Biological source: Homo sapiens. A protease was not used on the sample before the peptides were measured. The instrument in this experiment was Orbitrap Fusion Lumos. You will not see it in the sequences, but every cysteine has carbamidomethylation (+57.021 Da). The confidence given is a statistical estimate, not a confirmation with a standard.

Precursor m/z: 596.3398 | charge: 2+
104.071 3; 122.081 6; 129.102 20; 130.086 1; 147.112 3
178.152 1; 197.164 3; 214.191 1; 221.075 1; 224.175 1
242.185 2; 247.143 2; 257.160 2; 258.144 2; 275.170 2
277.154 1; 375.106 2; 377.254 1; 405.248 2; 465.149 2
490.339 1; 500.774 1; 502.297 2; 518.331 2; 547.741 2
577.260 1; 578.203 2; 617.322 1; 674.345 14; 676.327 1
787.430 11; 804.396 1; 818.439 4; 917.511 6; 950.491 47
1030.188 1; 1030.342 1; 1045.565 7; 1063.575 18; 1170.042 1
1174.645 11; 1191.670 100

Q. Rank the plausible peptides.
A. KIYIGDQVQK
Chance of being right: 99%
Other candidates: nothing close

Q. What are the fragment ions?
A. y1-H2O at 129.102; y1-NH3 at 130.086; y1 at 147.112; a2 at 214.191; b2-H2O at 224.175; b2 at 242.185; y2-H2O at 257.160; y2-NH3 at 258.144; y2 at 275.170; internal IY at 277.154; a3 at 377.254; b3 at 405.248; a4 at 490.339; y4 at 502.297; b4 at 518.331; y5 at 617.322; y6 at 674.345; y7 at 787.430; b7 at 818.439; b8 at 917.511; y8 at 950.491; b9 at 1045.565; y9 at 1063.575; precursor at 1191.670

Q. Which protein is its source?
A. Exportin-7 (XPO7, Q9UIA9), residues 559 to 568.

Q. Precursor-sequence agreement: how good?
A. With a calculated m/z of 596.3402, the error comes to -0.7 ppm.